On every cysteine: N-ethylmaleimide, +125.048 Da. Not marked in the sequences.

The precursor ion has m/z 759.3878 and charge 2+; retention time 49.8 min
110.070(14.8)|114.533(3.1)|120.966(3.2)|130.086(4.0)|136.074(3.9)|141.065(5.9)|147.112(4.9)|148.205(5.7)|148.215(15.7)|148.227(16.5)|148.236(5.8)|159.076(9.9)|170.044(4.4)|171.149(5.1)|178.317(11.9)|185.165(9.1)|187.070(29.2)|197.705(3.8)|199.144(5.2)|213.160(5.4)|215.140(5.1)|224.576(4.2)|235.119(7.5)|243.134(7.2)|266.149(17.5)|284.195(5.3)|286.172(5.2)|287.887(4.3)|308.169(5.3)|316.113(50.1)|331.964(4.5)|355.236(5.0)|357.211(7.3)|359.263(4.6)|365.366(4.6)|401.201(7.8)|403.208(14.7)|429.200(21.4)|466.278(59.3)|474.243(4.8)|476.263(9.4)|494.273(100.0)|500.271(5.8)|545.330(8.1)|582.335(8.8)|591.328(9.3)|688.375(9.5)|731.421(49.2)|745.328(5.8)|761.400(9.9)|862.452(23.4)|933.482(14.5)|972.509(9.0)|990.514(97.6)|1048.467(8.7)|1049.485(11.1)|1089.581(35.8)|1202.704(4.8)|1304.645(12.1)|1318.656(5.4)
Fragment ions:
990.514,y10
316.113,b3
1089.581,y11
187.070,b2
862.452,y8
429.200,b4
933.482,y9
159.076,a2
761.400,y7
972.509,y10-H2O
545.330,y5
401.201,a4
147.112,y1
359.263,y3
130.086,y1-NH3
Peptide: GEELVGATSEGELVK
Assignment confidence: very high
Mods: none; Monoisotopic mass: 1516.7621 Da; Mass error: -0.7 ppm; Matched intensity: 39%; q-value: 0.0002; From protein: Uncharacterized protein (FGENESH: predicted gene_5.299, A0A0K3CDB8); Protein positions: 474-488; Neutral mass: 1516.761 Da; Stretches of unproven order: G1-E2, S9-E10, G11-E12, L13-V14

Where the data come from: Species listed for the study: Yarrowia lipolytica and Rhodotorula toruloides. Sample details: strain: IFO0880; material: cells; method: label-free data-dependent acquisition, Orbitrap Fusion Lumos. The digesting enzyme was trypsin. Fragmentation used: HCD.